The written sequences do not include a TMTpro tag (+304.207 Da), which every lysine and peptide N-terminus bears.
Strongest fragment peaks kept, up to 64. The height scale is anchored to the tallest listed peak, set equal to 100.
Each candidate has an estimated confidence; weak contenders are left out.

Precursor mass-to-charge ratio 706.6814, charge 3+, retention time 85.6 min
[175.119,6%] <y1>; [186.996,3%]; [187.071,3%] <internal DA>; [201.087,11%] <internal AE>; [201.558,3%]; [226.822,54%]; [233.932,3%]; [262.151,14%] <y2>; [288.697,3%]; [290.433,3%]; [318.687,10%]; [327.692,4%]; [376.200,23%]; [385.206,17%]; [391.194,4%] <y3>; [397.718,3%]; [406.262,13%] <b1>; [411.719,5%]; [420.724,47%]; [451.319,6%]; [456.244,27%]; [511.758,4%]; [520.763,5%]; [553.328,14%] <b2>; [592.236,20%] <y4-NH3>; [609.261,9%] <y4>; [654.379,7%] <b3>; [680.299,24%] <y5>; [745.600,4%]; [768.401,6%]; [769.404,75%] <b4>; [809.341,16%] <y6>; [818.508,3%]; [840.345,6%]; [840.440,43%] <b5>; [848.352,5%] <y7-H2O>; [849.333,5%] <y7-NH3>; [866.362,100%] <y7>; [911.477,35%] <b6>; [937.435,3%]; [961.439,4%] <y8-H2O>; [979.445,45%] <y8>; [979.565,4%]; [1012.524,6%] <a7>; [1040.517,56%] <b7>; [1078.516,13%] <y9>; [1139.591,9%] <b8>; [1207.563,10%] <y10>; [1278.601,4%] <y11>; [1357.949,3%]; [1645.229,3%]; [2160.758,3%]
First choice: TFTDAAEVIGEAW[Dioxidation]ESR
Confidence: 0.90
Mods: dioxidation on W13 | Elemental formula: C86[13C]7H141N21[15N]2O33 | Precursor error: -0.7 ppm | Intensity explained: 68% | Cleavages seen: 15 of 15 | Measured neutral mass: 2117.022 Da

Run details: The peptides result from digestion with trypsin. Note that the instrument was Orbitrap Fusion Lumos.